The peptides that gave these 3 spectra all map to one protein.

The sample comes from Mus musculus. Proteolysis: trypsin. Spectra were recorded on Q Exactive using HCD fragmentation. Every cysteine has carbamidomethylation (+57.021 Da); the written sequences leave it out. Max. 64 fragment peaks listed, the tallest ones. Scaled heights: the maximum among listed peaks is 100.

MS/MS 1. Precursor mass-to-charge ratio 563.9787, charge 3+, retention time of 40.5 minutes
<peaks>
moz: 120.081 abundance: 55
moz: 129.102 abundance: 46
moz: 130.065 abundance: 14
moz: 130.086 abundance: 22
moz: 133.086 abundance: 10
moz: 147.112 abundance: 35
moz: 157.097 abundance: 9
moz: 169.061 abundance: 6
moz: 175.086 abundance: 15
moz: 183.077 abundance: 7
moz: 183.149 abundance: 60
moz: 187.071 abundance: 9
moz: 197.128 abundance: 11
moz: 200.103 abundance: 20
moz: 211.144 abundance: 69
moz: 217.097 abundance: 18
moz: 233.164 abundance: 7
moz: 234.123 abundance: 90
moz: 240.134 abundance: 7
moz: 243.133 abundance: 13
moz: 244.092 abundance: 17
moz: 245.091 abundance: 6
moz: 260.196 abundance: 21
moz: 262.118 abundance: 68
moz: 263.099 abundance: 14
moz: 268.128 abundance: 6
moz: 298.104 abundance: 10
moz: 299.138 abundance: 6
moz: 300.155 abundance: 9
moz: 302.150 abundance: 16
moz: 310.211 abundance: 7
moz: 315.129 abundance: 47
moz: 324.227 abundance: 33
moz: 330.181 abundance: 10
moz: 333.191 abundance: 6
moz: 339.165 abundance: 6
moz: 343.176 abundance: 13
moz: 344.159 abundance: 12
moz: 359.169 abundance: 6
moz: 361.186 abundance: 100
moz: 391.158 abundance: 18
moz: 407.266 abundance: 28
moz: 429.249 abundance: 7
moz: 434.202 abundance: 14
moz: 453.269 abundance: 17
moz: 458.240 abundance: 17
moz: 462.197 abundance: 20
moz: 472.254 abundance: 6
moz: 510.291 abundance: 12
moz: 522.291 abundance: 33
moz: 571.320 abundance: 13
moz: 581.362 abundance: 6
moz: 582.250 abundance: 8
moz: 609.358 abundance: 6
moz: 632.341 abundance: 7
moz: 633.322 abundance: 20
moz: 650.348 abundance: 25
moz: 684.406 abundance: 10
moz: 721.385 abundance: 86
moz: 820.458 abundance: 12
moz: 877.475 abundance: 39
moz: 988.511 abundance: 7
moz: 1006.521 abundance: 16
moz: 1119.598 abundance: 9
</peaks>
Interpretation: NFVPLLEGVAQDFIK
Certainty: secure, 99%
Assigned peaks:
<peaks>
moz: 120.081 abundance: 55 ann: immonium F
moz: 129.102 abundance: 46 ann: y1-H2O
moz: 130.065 abundance: 14 ann: unassigned
moz: 130.086 abundance: 22 ann: y1-NH3
moz: 133.086 abundance: 10 ann: unassigned
moz: 147.112 abundance: 35 ann: y1
moz: 157.097 abundance: 9 ann: int GV
moz: 169.061 abundance: 6 ann: int EG-H2O
moz: 175.086 abundance: 15 ann: unassigned
moz: 183.077 abundance: 7 ann: unassigned
moz: 183.149 abundance: 60 ann: int PL-CO
moz: 187.071 abundance: 9 ann: int EG
moz: 197.128 abundance: 11 ann: int VP
moz: 200.103 abundance: 20 ann: int AQ
moz: 211.144 abundance: 69 ann: int PL
moz: 217.097 abundance: 18 ann: unassigned
moz: 233.164 abundance: 7 ann: unassigned
moz: 234.123 abundance: 90 ann: a2
moz: 240.134 abundance: 7 ann: unassigned
moz: 243.133 abundance: 13 ann: int LE
moz: 244.092 abundance: 17 ann: int QD
moz: 245.091 abundance: 6 ann: b2-NH3
moz: 260.196 abundance: 21 ann: y2
moz: 262.118 abundance: 68 ann: b2
moz: 263.099 abundance: 14 ann: unassigned
moz: 268.128 abundance: 6 ann: unassigned
moz: 298.104 abundance: 10 ann: unassigned
moz: 299.138 abundance: 6 ann: unassigned
moz: 300.155 abundance: 9 ann: int LEG
moz: 302.150 abundance: 16 ann: unassigned
moz: 310.211 abundance: 7 ann: int VPL
moz: 315.129 abundance: 47 ann: int AQD
moz: 324.227 abundance: 33 ann: int PLL
moz: 330.181 abundance: 10 ann: unassigned
moz: 333.191 abundance: 6 ann: a3
moz: 339.165 abundance: 6 ann: unassigned
moz: 343.176 abundance: 13 ann: b3-H2O
moz: 344.159 abundance: 12 ann: b3-NH3
moz: 359.169 abundance: 6 ann: unassigned
moz: 361.186 abundance: 100 ann: b3
moz: 391.158 abundance: 18 ann: int QDF
moz: 407.266 abundance: 28 ann: y3
moz: 429.249 abundance: 7 ann: unassigned
moz: 434.202 abundance: 14 ann: unassigned
moz: 453.269 abundance: 17 ann: int PLLE
moz: 458.240 abundance: 17 ann: b4
moz: 462.197 abundance: 20 ann: int AQDF
moz: 472.254 abundance: 6 ann: unassigned
moz: 510.291 abundance: 12 ann: int PLLEG
moz: 522.291 abundance: 33 ann: y4
moz: 571.320 abundance: 13 ann: b5
moz: 581.362 abundance: 6 ann: unassigned
moz: 582.250 abundance: 8 ann: unassigned
moz: 609.358 abundance: 6 ann: int PLLEGV
moz: 632.341 abundance: 7 ann: y5-H2O
moz: 633.322 abundance: 20 ann: y5-NH3
moz: 650.348 abundance: 25 ann: y5
moz: 684.406 abundance: 10 ann: b6
moz: 721.385 abundance: 86 ann: y6
moz: 820.458 abundance: 12 ann: y7
moz: 877.475 abundance: 39 ann: y8
moz: 988.511 abundance: 7 ann: y9-H2O
moz: 1006.521 abundance: 16 ann: y9
moz: 1119.598 abundance: 9 ann: y10
</peaks>

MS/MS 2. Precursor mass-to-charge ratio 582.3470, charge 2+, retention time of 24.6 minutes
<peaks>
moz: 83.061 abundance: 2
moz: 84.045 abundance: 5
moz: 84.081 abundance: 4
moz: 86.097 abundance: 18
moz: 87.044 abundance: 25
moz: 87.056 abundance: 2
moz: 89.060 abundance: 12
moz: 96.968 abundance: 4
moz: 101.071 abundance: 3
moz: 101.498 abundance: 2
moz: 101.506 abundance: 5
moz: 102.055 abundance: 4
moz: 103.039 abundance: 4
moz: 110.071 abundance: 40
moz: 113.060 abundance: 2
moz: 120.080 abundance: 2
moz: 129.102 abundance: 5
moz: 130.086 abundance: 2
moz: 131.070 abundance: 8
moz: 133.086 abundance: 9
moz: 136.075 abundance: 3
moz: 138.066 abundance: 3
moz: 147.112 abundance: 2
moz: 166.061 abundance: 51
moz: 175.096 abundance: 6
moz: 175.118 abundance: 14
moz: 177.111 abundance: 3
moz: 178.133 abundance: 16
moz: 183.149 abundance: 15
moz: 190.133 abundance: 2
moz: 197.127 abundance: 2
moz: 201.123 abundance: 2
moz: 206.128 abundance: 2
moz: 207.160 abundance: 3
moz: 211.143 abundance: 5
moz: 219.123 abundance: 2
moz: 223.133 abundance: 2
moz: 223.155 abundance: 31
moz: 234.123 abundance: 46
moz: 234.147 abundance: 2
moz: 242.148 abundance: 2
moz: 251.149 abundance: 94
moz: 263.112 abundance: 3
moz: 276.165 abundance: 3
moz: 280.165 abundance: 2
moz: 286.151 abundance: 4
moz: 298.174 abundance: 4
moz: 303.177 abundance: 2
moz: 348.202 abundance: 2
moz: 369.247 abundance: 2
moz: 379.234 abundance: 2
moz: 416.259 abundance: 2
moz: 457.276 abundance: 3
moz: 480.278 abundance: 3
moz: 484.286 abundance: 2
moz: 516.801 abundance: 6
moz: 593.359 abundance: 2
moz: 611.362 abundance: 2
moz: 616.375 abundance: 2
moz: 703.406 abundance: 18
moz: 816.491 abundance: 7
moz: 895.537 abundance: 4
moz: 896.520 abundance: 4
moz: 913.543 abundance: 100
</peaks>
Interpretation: LHPISVTLQR
Certainty: secure, 99%
Assigned peaks:
<peaks>
moz: 83.061 abundance: 2 ann: unassigned
moz: 84.045 abundance: 5 ann: immonium Q-NH3
moz: 84.081 abundance: 4 ann: unassigned
moz: 86.097 abundance: 18 ann: immonium L/I
moz: 87.044 abundance: 25 ann: unassigned
moz: 87.056 abundance: 2 ann: unassigned
moz: 89.060 abundance: 12 ann: unassigned
moz: 96.968 abundance: 4 ann: unassigned
moz: 101.071 abundance: 3 ann: immonium Q
moz: 101.498 abundance: 2 ann: unassigned
moz: 101.506 abundance: 5 ann: unassigned
moz: 102.055 abundance: 4 ann: unassigned
moz: 103.039 abundance: 4 ann: unassigned
moz: 110.071 abundance: 40 ann: immonium H
moz: 113.060 abundance: 2 ann: unassigned
moz: 120.080 abundance: 2 ann: unassigned
moz: 129.102 abundance: 5 ann: unassigned
moz: 130.086 abundance: 2 ann: unassigned
moz: 131.070 abundance: 8 ann: unassigned
moz: 133.086 abundance: 9 ann: unassigned
moz: 136.075 abundance: 3 ann: unassigned
moz: 138.066 abundance: 3 ann: unassigned
moz: 147.112 abundance: 2 ann: unassigned
moz: 166.061 abundance: 51 ann: unassigned
moz: 175.096 abundance: 6 ann: unassigned
moz: 175.118 abundance: 14 ann: y1
moz: 177.111 abundance: 3 ann: unassigned
moz: 178.133 abundance: 16 ann: unassigned
moz: 183.149 abundance: 15 ann: int PI-CO
moz: 190.133 abundance: 2 ann: unassigned
moz: 197.127 abundance: 2 ann: unassigned
moz: 201.123 abundance: 2 ann: int IS
moz: 206.128 abundance: 2 ann: unassigned
moz: 207.160 abundance: 3 ann: unassigned
moz: 211.143 abundance: 5 ann: int PI
moz: 219.123 abundance: 2 ann: unassigned
moz: 223.133 abundance: 2 ann: unassigned
moz: 223.155 abundance: 31 ann: a2
moz: 234.123 abundance: 46 ann: unassigned
moz: 234.147 abundance: 2 ann: unassigned
moz: 242.148 abundance: 2 ann: int LQ
moz: 251.149 abundance: 94 ann: b2
moz: 263.112 abundance: 3 ann: unassigned
moz: 276.165 abundance: 3 ann: unassigned
moz: 280.165 abundance: 2 ann: int PIS-H2O
moz: 286.151 abundance: 4 ann: y2-NH3
moz: 298.174 abundance: 4 ann: int PIS
moz: 303.177 abundance: 2 ann: y2
moz: 348.202 abundance: 2 ann: b3
moz: 369.247 abundance: 2 ann: unassigned
moz: 379.234 abundance: 2 ann: unassigned
moz: 416.259 abundance: 2 ann: y3
moz: 457.276 abundance: 3 ann: y8++
moz: 480.278 abundance: 3 ann: unassigned
moz: 484.286 abundance: 2 ann: unassigned
moz: 516.801 abundance: 6 ann: y9-H2O++
moz: 593.359 abundance: 2 ann: unassigned
moz: 611.362 abundance: 2 ann: unassigned
moz: 616.375 abundance: 2 ann: y5
moz: 703.406 abundance: 18 ann: y6
moz: 816.491 abundance: 7 ann: y7
moz: 895.537 abundance: 4 ann: y8-H2O
moz: 896.520 abundance: 4 ann: y8-NH3
moz: 913.543 abundance: 100 ann: y8
</peaks>

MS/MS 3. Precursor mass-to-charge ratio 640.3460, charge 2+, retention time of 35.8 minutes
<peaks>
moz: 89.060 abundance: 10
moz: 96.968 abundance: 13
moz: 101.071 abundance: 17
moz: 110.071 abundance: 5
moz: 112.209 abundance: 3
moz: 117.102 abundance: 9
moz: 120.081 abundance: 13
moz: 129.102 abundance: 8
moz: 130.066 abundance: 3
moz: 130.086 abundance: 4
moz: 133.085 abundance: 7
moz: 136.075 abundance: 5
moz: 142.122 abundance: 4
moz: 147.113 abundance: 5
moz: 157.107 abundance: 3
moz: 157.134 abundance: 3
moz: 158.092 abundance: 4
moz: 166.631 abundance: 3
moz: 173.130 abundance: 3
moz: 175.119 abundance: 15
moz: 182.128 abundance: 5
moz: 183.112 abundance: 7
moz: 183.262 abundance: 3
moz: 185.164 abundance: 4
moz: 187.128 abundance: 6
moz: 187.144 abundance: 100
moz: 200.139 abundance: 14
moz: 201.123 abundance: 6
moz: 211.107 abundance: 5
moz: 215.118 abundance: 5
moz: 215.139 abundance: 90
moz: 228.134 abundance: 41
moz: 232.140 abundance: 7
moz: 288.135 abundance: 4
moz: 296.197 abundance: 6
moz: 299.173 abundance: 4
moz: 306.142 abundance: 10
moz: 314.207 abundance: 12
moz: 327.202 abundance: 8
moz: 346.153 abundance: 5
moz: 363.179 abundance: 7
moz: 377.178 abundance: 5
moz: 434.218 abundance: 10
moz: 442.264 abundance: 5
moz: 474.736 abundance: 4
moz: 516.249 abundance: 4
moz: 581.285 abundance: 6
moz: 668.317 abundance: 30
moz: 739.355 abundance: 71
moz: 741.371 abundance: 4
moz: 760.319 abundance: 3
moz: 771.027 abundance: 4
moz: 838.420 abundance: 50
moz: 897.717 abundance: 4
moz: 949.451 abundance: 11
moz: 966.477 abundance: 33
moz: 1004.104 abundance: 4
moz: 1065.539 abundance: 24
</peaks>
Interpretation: TLVQVASFAMGR
Certainty: secure, 99%
Assigned peaks:
<peaks>
moz: 89.060 abundance: 10 ann: unassigned
moz: 96.968 abundance: 13 ann: unassigned
moz: 101.071 abundance: 17 ann: immonium Q
moz: 110.071 abundance: 5 ann: unassigned
moz: 112.209 abundance: 3 ann: unassigned
moz: 117.102 abundance: 9 ann: unassigned
moz: 120.081 abundance: 13 ann: immonium F
moz: 129.102 abundance: 8 ann: unassigned
moz: 130.066 abundance: 3 ann: unassigned
moz: 130.086 abundance: 4 ann: unassigned
moz: 133.085 abundance: 7 ann: unassigned
moz: 136.075 abundance: 5 ann: unassigned
moz: 142.122 abundance: 4 ann: unassigned
moz: 147.113 abundance: 5 ann: unassigned
moz: 157.107 abundance: 3 ann: y1-H2O
moz: 157.134 abundance: 3 ann: unassigned
moz: 158.092 abundance: 4 ann: y1-NH3
moz: 166.631 abundance: 3 ann: unassigned
moz: 173.130 abundance: 3 ann: unassigned
moz: 175.119 abundance: 15 ann: y1
moz: 182.128 abundance: 5 ann: unassigned
moz: 183.112 abundance: 7 ann: unassigned
moz: 183.262 abundance: 3 ann: unassigned
moz: 185.164 abundance: 4 ann: unassigned
moz: 187.128 abundance: 6 ann: unassigned
moz: 187.144 abundance: 100 ann: a2
moz: 200.139 abundance: 14 ann: int VQ-CO
moz: 201.123 abundance: 6 ann: unassigned
moz: 211.107 abundance: 5 ann: unassigned
moz: 215.118 abundance: 5 ann: unassigned
moz: 215.139 abundance: 90 ann: b2
moz: 228.134 abundance: 41 ann: int VQ
moz: 232.140 abundance: 7 ann: y2
moz: 288.135 abundance: 4 ann: int ASF-H2O
moz: 296.197 abundance: 6 ann: b3-H2O
moz: 299.173 abundance: 4 ann: int QVA
moz: 306.142 abundance: 10 ann: int ASF
moz: 314.207 abundance: 12 ann: b3
moz: 327.202 abundance: 8 ann: int VQV
moz: 346.153 abundance: 5 ann: y3-NH3
moz: 363.179 abundance: 7 ann: y3
moz: 377.178 abundance: 5 ann: int ASFA
moz: 434.218 abundance: 10 ann: y4
moz: 442.264 abundance: 5 ann: b4
moz: 474.736 abundance: 4 ann: y9-H2O++
moz: 516.249 abundance: 4 ann: unassigned
moz: 581.285 abundance: 6 ann: y5
moz: 668.317 abundance: 30 ann: y6
moz: 739.355 abundance: 71 ann: y7
moz: 741.371 abundance: 4 ann: unassigned
moz: 760.319 abundance: 3 ann: unassigned
moz: 771.027 abundance: 4 ann: unassigned
moz: 838.420 abundance: 50 ann: y8
moz: 897.717 abundance: 4 ann: unassigned
moz: 949.451 abundance: 11 ann: y9-NH3
moz: 966.477 abundance: 33 ann: y9
moz: 1004.104 abundance: 4 ann: unassigned
moz: 1065.539 abundance: 24 ann: y10
</peaks>

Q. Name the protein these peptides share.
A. Cholesterol side-chain cleavage enzyme, mitochondrial (Cyp11a1, Q9QZ82).

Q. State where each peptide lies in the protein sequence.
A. NFVPLLEGVAQDFIK (163-177), LHPISVTLQR (383-392), TLVQVASFAMGR (409-420).

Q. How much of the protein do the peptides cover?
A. 37 of 526 amino acid residues (7%).